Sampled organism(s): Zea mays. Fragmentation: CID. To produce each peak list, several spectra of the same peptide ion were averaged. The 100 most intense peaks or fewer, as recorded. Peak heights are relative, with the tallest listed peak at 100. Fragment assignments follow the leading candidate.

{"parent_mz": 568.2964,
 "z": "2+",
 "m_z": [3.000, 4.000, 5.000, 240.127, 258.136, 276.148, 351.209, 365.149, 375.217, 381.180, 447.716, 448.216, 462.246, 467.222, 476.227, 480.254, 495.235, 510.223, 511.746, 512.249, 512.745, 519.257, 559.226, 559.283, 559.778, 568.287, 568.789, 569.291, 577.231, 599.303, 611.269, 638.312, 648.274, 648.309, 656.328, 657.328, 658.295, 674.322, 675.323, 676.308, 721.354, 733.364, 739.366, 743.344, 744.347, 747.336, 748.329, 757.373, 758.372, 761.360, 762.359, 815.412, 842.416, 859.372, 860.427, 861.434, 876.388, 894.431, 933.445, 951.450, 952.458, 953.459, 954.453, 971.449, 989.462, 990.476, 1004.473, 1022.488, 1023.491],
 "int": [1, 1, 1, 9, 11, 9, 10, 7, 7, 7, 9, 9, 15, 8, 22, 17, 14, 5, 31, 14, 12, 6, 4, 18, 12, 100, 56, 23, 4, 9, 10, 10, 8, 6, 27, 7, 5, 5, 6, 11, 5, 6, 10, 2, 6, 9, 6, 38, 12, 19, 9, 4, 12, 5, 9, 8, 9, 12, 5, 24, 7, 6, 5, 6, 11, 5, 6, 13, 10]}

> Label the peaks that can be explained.
276.148 is y2; 375.217 is y3; 462.246 is y4; 599.303 is y5; 656.328 is y6; 757.373 is y7; 894.431 is y8; 447.716 is y8^2; 951.450 is y9; 476.227 is y9^2; 1022.488 is y10; 511.746 is y10^2; 480.254 is b5; 674.322 is b7; 761.360 is b8; 381.180 is b8^2; 860.427 is b9; 989.462 is b10; 495.235 is b10^2; 258.136 is y2-H2O; 638.312 is y6-H2O; 739.366 is y7-H2O; 933.445 is y9-H2O; 467.222 is y9-H2O^2; 1004.473 is y10-H2O; 519.257 is b6-H2O; 743.344 is b8-H2O; 842.416 is b9-H2O; 971.449 is b10-H2O; 733.364 is a8; 559.283 is prec-H2O^2; 559.778 is prec-NH3^2; 568.287 is prec^2; 448.216 is y8^2+i; 512.249 is y10^2+i; 512.745 is y10^2+2i; 568.789 is prec^2+i; 569.291 is prec^2+2i; 657.328 is y6+i; 758.372 is y7+i; 762.359 is b8+i; 861.434 is b9+i; 952.458 is y9+i; 953.459 is y9+2i; 954.453 is y9+3i; 990.476 is b10+i; 1023.491 is y10+i

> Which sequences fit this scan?
LAGHTGHSVEK
Certainty: 0.99